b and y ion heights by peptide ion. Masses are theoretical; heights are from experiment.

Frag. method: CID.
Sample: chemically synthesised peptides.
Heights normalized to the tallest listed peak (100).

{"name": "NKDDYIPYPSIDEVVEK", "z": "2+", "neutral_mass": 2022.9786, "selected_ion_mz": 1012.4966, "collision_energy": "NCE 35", "peak_list": [[358.172, 2, "b3"], [375.224, 1, "y3"], [473.199, 3, "b4"], [474.292, 2, "y4"], [505.235, 1, "b8^2"], [508.269, 1, "y9^2"], [603.335, 4, "y5"], [636.262, 6, "b5"], [638.327, 1, "y11^2"], [711.333, 1, "b12^2"], [718.362, 2, "y6"], [749.346, 40, "b6"], [776.401, 1, "y13^2"], [825.388, 1, "b14^2"], [831.446, 1, "y7"], [846.399, 1, "b7"], [874.923, 1, "b15^2"], [891.428, 1, "y15^2"], [918.478, 1, "y8"], [939.444, 1, "b16^2"], [955.475, 1, "y16^2"], [1015.531, 1, "y9"], [1106.515, 1, "b9"], [1178.594, 3, "y10"], [1193.547, 1, "b10"], [1275.647, 100, "y11"], [1306.631, 1, "b11"], [1388.731, 9, "y12"], [1421.658, 3, "b12"], [1550.701, 1, "b13"], [1551.794, 4, "y13"], [1649.769, 1, "b14"], [1666.821, 1, "y14"], [1748.838, 1, "b15"], [1781.848, 2, "y15"], [1877.880, 1, "b16"]]}

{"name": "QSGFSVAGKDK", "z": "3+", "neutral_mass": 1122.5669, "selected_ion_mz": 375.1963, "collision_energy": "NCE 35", "peak_list": [[147.113, 9, "y1"], [216.098, 2, "b2"], [224.132, 7, "y4^2"], [259.650, 46, "y5^2"], [262.140, 3, "y2"], [273.119, 1, "b3"], [309.184, 14, "y6^2"], [352.701, 98, "y7^2"], [390.235, 3, "y3"], [420.188, 2, "b4"], [426.235, 20, "y8^2"], [431.725, 4, "b9^2"], [447.256, 34, "y4"], [454.745, 100, "y9^2"], [489.238, 39, "b10^2"], [498.261, 21, "y10^2"], [507.220, 5, "b5"], [518.293, 59, "y5"], [606.288, 3, "b6"], [617.362, 1, "y6"], [677.325, 1, "b7"], [704.394, 1, "y7"]]}

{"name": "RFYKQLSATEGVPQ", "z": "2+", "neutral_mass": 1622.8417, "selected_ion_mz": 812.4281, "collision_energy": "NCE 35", "peak_list": [[244.129, 21, "y2"], [304.177, 1, "b2"], [343.198, 1, "y3"], [400.219, 1, "y4"], [462.259, 1, "b7^2"], [467.240, 3, "b3"], [529.262, 1, "y5"], [548.301, 1, "b9^2"], [579.312, 1, "y11^2"], [595.335, 4, "b4"], [612.822, 1, "b10^2"], [630.309, 2, "y6"], [641.333, 2, "b11^2"], [690.867, 22, "b12^2"], [701.346, 1, "y7"], [723.394, 4, "b5"], [734.378, 1, "y13^2"], [739.394, 8, "b13^2"], [788.378, 1, "y8"], [836.478, 6, "b6"], [901.463, 1, "y9"], [923.510, 2, "b7"], [994.547, 5, "b8"], [1029.521, 1, "y10"], [1095.595, 3, "b9"], [1157.616, 1, "y11"], [1224.637, 7, "b10"], [1281.659, 2, "b11"], [1320.679, 1, "y12"], [1380.727, 100, "b12"], [1467.748, 1, "y13"], [1477.780, 1, "b13"]]}

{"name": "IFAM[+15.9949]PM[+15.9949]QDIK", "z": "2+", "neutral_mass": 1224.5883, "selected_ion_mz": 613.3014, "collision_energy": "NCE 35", "peak_list": [[260.197, 10, "y2"], [261.160, 17, "b2"], [325.663, 1, "y5^2"], [332.197, 17, "b3"], [374.189, 2, "y6^2"], [375.224, 3, "y3"], [447.707, 3, "y7^2"], [479.232, 35, "b4"], [483.225, 30, "y8^2"], [503.282, 3, "y4"], [556.759, 20, "y9^2"], [576.285, 1, "b5"], [650.318, 1, "y5"], [723.320, 2, "b6"], [747.371, 100, "y6"], [851.379, 2, "b7"], [894.406, 22, "y7"], [965.443, 47, "y8"], [966.406, 36, "b8"], [1079.490, 9, "b9"], [1112.511, 2, "y9"]]}

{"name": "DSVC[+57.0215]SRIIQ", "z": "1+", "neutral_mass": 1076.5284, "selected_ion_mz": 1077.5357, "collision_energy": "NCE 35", "peak_list": [[302.135, 1, "b3"], [373.245, 1, "y3"], [462.165, 1, "b4"], [529.346, 1, "y4"], [549.197, 1, "b5"], [616.378, 2, "y5"], [705.298, 9, "b6"], [776.408, 2, "y6"], [818.383, 6, "b7"], [875.477, 2, "y7"], [931.467, 20, "b8"], [962.509, 100, "y8"]]}

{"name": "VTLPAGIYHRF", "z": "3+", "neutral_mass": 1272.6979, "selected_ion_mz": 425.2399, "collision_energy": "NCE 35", "peak_list": [[166.086, 1, "y1"], [201.123, 9, "b2"], [230.127, 1, "y3^2"], [311.658, 2, "y4^2"], [314.207, 1, "b3"], [322.187, 1, "y2"], [368.200, 1, "y5^2"], [396.711, 4, "y6^2"], [411.260, 1, "b4"], [432.230, 1, "y7^2"], [459.246, 1, "y3"], [476.766, 1, "b9^2"], [480.756, 35, "y8^2"], [537.298, 100, "y9^2"], [539.319, 1, "b6"], [554.817, 1, "b10^2"], [587.822, 18, "y10^2"], [622.310, 2, "y4"], [652.403, 1, "b7"], [735.394, 1, "y5"], [792.415, 1, "y6"], [815.466, 1, "b8"], [863.452, 1, "y7"], [960.505, 1, "y8"]]}

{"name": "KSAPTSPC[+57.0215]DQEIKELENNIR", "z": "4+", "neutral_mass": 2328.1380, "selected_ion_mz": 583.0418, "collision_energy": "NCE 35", "peak_list": [[175.119, 5, "y1"], [216.134, 3, "b2"], [243.140, 2, "b5^2"], [287.171, 6, "b3"], [288.203, 7, "y2"], [323.169, 3, "y5^2"], [335.182, 3, "b7^2"], [339.189, 3, "y8^3"], [376.884, 2, "y9^3"], [379.711, 3, "y6^2"], [384.224, 4, "b4"], [402.246, 13, "y3"], [415.197, 6, "b8^2"], [444.233, 4, "y7^2"], [462.584, 9, "y11^3"], [472.711, 7, "b9^2"], [481.570, 5, "b13^3"], [485.272, 15, "b5"], [508.280, 18, "y8^2"], [516.289, 62, "y4"], [524.584, 20, "b14^3"], [536.740, 24, "b10^2"], [554.270, 35, "y13^3"], [562.279, 26, "b15^3"], [564.822, 59, "y9^2"], [572.304, 100, "b6"], [601.261, 21, "b11^2"], [605.293, 38, "b16^3"], [615.632, 24, "y15^3"], [629.344, 46, "y10^2"], [645.331, 55, "y5"], [649.314, 4, "y16^3"], [657.803, 14, "b12^2"], [669.357, 7, "b7"], [681.665, 50, "y17^3"], [693.373, 32, "y11^2"], [705.344, 8, "y18^3"], [719.016, 9, "b19^3"], [721.851, 10, "b13^2"], [750.886, 73, "y12^2"], [758.416, 21, "y6"], [786.372, 83, "b14^2"], [829.387, 5, "b8"], [830.902, 21, "y13^2"], [842.914, 24, "b15^2"], [879.428, 85, "y14^2"], [887.458, 12, "y7"], [907.435, 8, "b16^2"], [922.944, 2, "y15^2"], [944.414, 4, "b9"], [964.457, 2, "b17^2"], [973.468, 1, "y16^2"], [1015.553, 3, "y8"], [1021.478, 2, "b18^2"], [1057.513, 1, "y18^2"], [1072.473, 1, "b10"], [1101.029, 1, "y19^2"], [1128.637, 1, "y9"], [1201.515, 1, "b11"], [1257.680, 1, "y10"], [1314.599, 1, "b12"]]}

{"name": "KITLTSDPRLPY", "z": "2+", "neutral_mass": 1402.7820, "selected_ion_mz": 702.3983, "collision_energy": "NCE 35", "peak_list": [[242.186, 1, "b2"], [279.134, 2, "y2"], [343.234, 1, "b3"], [380.216, 1, "b7^2"], [392.218, 6, "y3"], [424.219, 1, "y7^2"], [456.318, 2, "b4"], [531.285, 1, "y9^2"], [548.319, 1, "y4"], [557.366, 2, "b5"], [563.335, 1, "b10^2"], [611.861, 13, "b11^2"], [638.351, 2, "y11^2"], [645.372, 100, "y5"], [759.425, 68, "b7"], [760.399, 18, "y6"], [847.431, 4, "y7"], [856.477, 1, "b8"], [948.479, 7, "y8"], [1012.579, 2, "b9"], [1061.563, 3, "y9"], [1125.663, 4, "b10"], [1162.610, 9, "y10"], [1222.715, 1, "b11"], [1275.694, 3, "y11"]]}

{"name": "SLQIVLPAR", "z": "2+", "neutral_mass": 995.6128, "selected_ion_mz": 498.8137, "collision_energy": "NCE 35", "peak_list": [[175.119, 1, "y1"], [201.123, 8, "b2"], [246.156, 1, "y2"], [278.184, 1, "y5^2"], [329.182, 33, "b3"], [343.209, 93, "y3"], [398.756, 100, "y7^2"], [442.266, 56, "b4"], [455.298, 2, "y8^2"], [456.293, 95, "y4"], [541.334, 75, "b5"], [555.361, 89, "y5"], [654.419, 68, "b6"], [668.445, 64, "y6"], [751.471, 1, "b7"], [796.504, 16, "y7"], [822.508, 2, "b8"]]}

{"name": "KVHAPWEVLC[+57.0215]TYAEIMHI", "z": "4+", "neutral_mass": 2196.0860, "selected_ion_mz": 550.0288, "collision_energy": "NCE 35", "peak_list": [[183.118, 5, "b3^2"], [228.171, 4, "b2"], [257.146, 4, "y4^2"], [267.163, 2, "b5^2"], [269.161, 9, "y2"], [316.508, 3, "b8^3"], [321.668, 3, "y5^2"], [354.203, 6, "b9^3"], [357.186, 26, "y6^2"], [360.203, 8, "b6^2"], [365.230, 2, "b3"], [400.201, 26, "y3"], [407.546, 11, "b10^3"], [436.267, 32, "b4"], [438.718, 14, "y7^2"], [441.229, 14, "b11^3"], [474.259, 13, "b8^2"], [495.583, 40, "b12^3"], [513.285, 66, "y4"], [519.262, 95, "b13^3"], [533.319, 50, "b5"], [562.277, 10, "b14^3"], [569.257, 3, "y9^2"], [599.971, 17, "b15^3"], [610.816, 19, "b10^2"], [642.328, 49, "y5"], [643.651, 32, "b16^3"], [657.315, 4, "y16^3"], [661.340, 94, "b11^2"], [675.333, 9, "y11^2"], [689.338, 55, "b17^3"], [690.338, 12, "y17^3"], [713.365, 100, "y6"], [719.399, 18, "b6"], [742.871, 66, "b12^2"], [778.390, 18, "b13^2"], [842.911, 24, "b14^2"], [848.441, 4, "b7"], [876.428, 9, "y7"], [881.421, 4, "y14^2"], [899.453, 5, "b15^2"], [947.510, 2, "b8"], [977.476, 3, "y8"], [985.469, 8, "y16^2"], [1060.594, 1, "b9"], [1137.507, 1, "y9"]]}

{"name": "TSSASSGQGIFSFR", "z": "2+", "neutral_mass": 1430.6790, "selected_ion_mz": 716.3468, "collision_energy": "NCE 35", "peak_list": [[276.119, 1, "b3"], [322.187, 11, "y2"], [347.156, 5, "b4"], [409.219, 46, "y3"], [427.730, 1, "y7^2"], [434.188, 4, "b5"], [456.240, 1, "y8^2"], [521.220, 4, "b6"], [543.272, 4, "y10^2"], [556.288, 100, "y4"], [578.242, 6, "b7"], [578.791, 6, "y11^2"], [622.307, 39, "y12^2"], [665.823, 6, "y13^2"], [669.372, 10, "y5"], [706.300, 11, "b8"], [726.393, 48, "y6"], [763.322, 3, "b9"], [854.452, 18, "y7"], [876.406, 34, "b10"], [911.473, 61, "y8"], [998.505, 55, "y9"], [1023.474, 18, "b11"], [1085.537, 61, "y10"], [1110.506, 7, "b12"], [1156.575, 12, "y11"], [1243.607, 6, "y12"], [1257.575, 7, "b13"], [1330.639, 1, "y13"]]}

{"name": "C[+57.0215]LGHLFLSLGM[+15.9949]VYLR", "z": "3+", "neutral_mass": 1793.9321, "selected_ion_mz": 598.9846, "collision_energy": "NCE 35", "peak_list": [[175.119, 2, "y1"], [226.137, 1, "y3^2"], [274.122, 1, "b2"], [288.203, 10, "y2"], [331.143, 1, "b3"], [349.189, 4, "y5^2"], [364.681, 2, "b6^2"], [377.699, 9, "y6^2"], [421.223, 9, "b7^2"], [434.241, 18, "y7^2"], [451.266, 37, "y3"], [464.739, 12, "b8^2"], [468.202, 2, "b4"], [477.758, 19, "y8^2"], [521.281, 28, "b9^2"], [534.299, 4, "y9^2"], [550.335, 38, "y4"], [581.286, 14, "b5"], [623.310, 20, "b11^2"], [664.376, 8, "y11^2"], [672.844, 25, "b12^2"], [697.370, 23, "y5"], [728.355, 7, "b6"], [754.375, 100, "b13^2"], [754.392, 100, "y6"], [761.416, 5, "y13^2"], [810.917, 24, "b14^2"], [841.439, 16, "b7"], [867.476, 10, "y7"], [928.471, 13, "b8"], [954.508, 10, "y8"], [1041.555, 9, "b9"], [1067.592, 2, "y9"], [1098.576, 3, "b10"], [1245.612, 1, "b11"], [1327.744, 1, "y11"], [1507.744, 1, "b13"]]}